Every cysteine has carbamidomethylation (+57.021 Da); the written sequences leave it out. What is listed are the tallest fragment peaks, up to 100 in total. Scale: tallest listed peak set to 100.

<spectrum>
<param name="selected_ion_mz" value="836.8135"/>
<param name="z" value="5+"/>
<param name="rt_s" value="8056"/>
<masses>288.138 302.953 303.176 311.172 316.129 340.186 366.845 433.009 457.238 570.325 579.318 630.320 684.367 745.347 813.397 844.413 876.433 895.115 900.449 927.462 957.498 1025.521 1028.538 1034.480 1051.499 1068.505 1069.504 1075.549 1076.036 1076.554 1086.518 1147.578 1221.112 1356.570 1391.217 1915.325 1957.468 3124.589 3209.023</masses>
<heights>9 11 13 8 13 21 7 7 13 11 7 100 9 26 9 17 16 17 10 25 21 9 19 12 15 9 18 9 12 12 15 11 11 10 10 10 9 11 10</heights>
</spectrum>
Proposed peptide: NTLQLNESWWEPLEFGWEQHNKEQKALVDPTEQR
Conf.: 0.90
Modifications: none; Molecular formula: C187H275N51O59; Theoretical neutral mass: 4179.0086 Da; Precursor mass error: +5.4 ppm; Bond coverage: 12 of 33; Neutral mass: 4179.031 Da; Order not shown by the fragments: N1-Q4, E7-S8, W10-W17, E18-K25, P30-E32, Q33-R34
Interpreted peaks: {"y_2": 303.18, "y_5": 630.32, "y_6": 745.35, "y_7": 844.41, "y_8": 957.50, "y_9": 1028.54, "y_17^2+": 1025.52, "b_4": 457.24, "b_5": 570.33, "b_6": 684.37, "b_8": 900.45, "b_9": 1086.52, "b_25^3+": 1051.50, "b_3-18": 311.17, "b_9-18": 1068.51, "b_9-17": 1069.50, "internal WE": 316.13, "internal EPL": 340.19}

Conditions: The study's record names Leishmania tarentolae and Trypanosoma cruzi cruzi. Enzymatic digestion was performed using trypsin. The spectra were recorded on Q Exactive.